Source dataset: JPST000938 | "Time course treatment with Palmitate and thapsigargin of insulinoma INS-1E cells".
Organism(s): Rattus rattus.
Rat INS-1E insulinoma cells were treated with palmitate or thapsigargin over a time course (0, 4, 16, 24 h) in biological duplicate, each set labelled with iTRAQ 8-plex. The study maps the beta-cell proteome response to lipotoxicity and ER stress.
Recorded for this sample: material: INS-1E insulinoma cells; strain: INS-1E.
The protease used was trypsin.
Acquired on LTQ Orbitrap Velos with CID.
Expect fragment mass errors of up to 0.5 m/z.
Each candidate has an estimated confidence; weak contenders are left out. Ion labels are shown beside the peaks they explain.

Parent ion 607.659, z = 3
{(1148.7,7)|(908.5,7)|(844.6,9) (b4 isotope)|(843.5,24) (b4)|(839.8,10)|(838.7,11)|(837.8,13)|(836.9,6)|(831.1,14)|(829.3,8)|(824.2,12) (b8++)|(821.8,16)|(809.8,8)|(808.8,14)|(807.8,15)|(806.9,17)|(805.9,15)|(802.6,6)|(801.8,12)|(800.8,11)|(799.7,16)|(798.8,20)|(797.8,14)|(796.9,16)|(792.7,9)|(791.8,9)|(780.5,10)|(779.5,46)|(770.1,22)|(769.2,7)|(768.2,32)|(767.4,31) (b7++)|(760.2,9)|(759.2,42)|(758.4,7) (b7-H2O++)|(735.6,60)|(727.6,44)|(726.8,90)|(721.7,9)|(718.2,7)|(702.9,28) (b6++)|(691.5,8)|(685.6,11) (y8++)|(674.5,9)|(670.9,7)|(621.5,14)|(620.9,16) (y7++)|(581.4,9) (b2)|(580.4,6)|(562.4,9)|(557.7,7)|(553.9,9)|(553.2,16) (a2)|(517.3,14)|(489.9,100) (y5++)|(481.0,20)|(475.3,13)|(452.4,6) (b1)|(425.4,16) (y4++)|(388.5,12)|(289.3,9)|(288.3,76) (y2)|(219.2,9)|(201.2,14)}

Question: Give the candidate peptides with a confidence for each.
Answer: (itraq8)-M(ox)EFDEK(itraq8)ELR
Certainty: very strong, 99%
Competing matches: nothing close